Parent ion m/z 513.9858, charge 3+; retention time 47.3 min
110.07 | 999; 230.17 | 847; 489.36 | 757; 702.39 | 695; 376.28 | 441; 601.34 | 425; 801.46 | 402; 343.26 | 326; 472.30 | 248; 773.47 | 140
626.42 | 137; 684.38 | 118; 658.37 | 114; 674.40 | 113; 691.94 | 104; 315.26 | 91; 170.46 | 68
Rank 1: [+229.1629]-IEETVIHLK[+229.1629] - 99%
Chemical formula: C65[13C]8H124N14[15N]2O19 | Precursor mass error: -5.3 ppm | Cleavages seen: 8 of 8 | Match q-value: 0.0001 | Protein match: Si:ch211-121a2.2 protein (si:ch211-121a2.2, A7MBU0) | Taxon: Danio rerio | Measured neutral mass: 1538.936 Da | Order not shown by the fragments: none
Matched peaks: y(1) 376.28; y(2) 489.36; y(3) 626.42; b(1) 343.26; b(2) 472.30; b(3) 601.34; b(4) 702.39; b(5) 801.46; b(4)-18 684.38; a(1) 315.26; a(4) 674.40; a(5) 773.47; immonium H 110.07; cleaved tag 230.17

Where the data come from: Organism: Danio rerio. Experimental condition: material: testis; time: 21 days exposure. Digestion of the proteins employed trypsin. Spectrometer: Q Exactive.